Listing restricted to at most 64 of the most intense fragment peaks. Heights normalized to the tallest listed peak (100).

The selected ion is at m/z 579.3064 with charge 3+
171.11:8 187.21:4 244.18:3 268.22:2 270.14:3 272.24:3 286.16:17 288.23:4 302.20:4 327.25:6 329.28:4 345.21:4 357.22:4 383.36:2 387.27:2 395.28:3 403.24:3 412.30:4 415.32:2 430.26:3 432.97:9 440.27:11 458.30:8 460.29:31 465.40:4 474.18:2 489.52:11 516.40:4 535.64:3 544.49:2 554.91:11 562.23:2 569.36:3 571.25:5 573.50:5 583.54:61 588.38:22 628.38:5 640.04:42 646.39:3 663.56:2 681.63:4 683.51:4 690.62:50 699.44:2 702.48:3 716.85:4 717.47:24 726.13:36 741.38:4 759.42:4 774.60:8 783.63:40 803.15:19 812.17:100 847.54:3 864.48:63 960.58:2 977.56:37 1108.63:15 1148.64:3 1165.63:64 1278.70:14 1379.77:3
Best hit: LGDATLGMIFEKPSTR
Confidence: 99%
PTMs: none
Formula: C76H126N20O24S
Monoisotopic mass: 1734.8975 Da
Explained intensity: 88%
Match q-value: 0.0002
Labelled peaks: 812.17 [y15^2], 1165.63 [y10], 864.48 [y7], 583.54 [y10^2], 690.62 [y12^2], 640.04 [y11^2], 783.63 [y14^2], 977.56 [y8], 726.13 [y13^2], 460.29 [y4], 717.47 [y6], 588.38 [y5], 803.15 [y15-18^2], 286.16 [b3], 1108.63 [y9], 1278.70 [y11], 489.52 [y8^2], 554.91 [y9^2], 440.27 [b5-18], 432.97 [y7^2], 171.11 [b2], 458.30 [b5], 628.38 [b7], 741.38 [b8-18], 759.42 [b8], 357.22 [b4], 345.21 [y3-18], 847.54 [y7-17], 1379.77 [y12], 430.26 [a5], 1148.64 [b11], 268.22 [b3-18], 960.58 [y8-17], 699.44 [y6-18]

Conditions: Sample conditions: run type: fraction series; organism: Candidatus Nanohaloarchaeum antarcticus with Halorubrum lacusprofundi (enrichment co-culture); material: cells (whole cell protein extract); extract: SDS-PAGE gel slice, in-gel trypsin digest; fraction: gel slice below 52 kDa. The protease used was trypsin. MS instrument: Orbitrap Fusion Lumos. The fragment scans are low resolution (about ±0.5 m/z).